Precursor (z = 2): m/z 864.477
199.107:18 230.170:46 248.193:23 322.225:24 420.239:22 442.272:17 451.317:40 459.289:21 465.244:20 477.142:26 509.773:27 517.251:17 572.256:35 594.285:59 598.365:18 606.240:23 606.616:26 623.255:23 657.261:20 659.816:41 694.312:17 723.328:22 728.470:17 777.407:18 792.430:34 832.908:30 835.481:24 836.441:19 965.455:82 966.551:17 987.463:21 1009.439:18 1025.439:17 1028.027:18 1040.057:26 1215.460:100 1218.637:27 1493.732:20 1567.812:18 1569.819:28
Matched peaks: y1 (451.317), b1 (465.244), b2 (594.285), b3 (723.328), b5 (965.455)
Assignment: (+304.21)-C(+57.02)EELEAQLK(+304.21), near certain, 98%
PTMs: a TMTpro tag on the N-terminus, carbamidomethylation on C1 and a TMTpro tag on K9
Formula: C62[13C]14H128N14[15N]4O24S
Calculated mass: 1726.9421 Da
Bond coverage: 5 of 8
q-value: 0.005
Protein match: Coiled-coil domain-containing protein 92 (CCDC92, Q53HC0)
Stretches of unproven order: L4-E5, A6-L8

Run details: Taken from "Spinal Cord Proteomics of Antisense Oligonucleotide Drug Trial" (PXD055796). Sampled organism(s): Homo sapiens. Recorded for this sample: run type: fraction series; material: spinal cord tissue; extract: high-pH reversed-phase peptide fraction; fraction: 57. Proteins were subjected to digestion with trypsin. Mass spectrometer Orbitrap Astral, fragmentation HCD.